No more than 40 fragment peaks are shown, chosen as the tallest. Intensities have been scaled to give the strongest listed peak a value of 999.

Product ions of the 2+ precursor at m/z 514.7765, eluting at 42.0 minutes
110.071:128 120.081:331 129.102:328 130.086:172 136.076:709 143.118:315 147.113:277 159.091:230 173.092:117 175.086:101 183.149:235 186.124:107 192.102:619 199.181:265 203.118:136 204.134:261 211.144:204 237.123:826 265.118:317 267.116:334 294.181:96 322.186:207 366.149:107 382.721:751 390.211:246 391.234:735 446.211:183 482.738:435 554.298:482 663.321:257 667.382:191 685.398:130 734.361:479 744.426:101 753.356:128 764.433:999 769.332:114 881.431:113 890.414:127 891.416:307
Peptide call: YTPLYPFK [very high]
Chemical formula: C53H73N9O12
Theoretical neutral mass: 1027.5379 Da
Precursor error: +0.6 ppm
Explained intensity: 55%
Backbone bonds with an ion: 6 of 7
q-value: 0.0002
Neutral mass: 1027.538 Da
Order not fixed by the main ion series: Y1-T2
Fragment annotation: 147.11 [y1], 294.18 [y2], 391.23 [y3], 554.30 [y4], 667.38 [y5], 764.43 [y6], 382.72 [y6++], 265.12 [b2], 129.10 [y1-H2O], 130.09 [y1-NH3], 237.12 [a2], 183.15 [internal-PL-CO], 211.14 [internal-PL], 120.08 [F immonium], 136.08 [Y immonium]
Likely also present: M[Oxidation]FASWWGK, 2+, precursor 514.74. Ions: 204.13 [y2], 366.15 [b3], 390.21 [y3], 663.32 [y5], 734.36 [y6], 881.43 [y7]

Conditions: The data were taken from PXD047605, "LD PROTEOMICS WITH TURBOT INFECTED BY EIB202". Sample from Scophthalmus maximus. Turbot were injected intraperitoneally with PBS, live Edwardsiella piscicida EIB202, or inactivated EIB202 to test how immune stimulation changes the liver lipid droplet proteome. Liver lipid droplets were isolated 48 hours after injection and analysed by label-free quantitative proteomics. The sample: material: liver lipid droplets; time: 48 hours post-injection; treatment: PBS injection (control). The sample was digested using trypsin. Acquisition details: instrument Q Exactive HF, fragmentation HCD.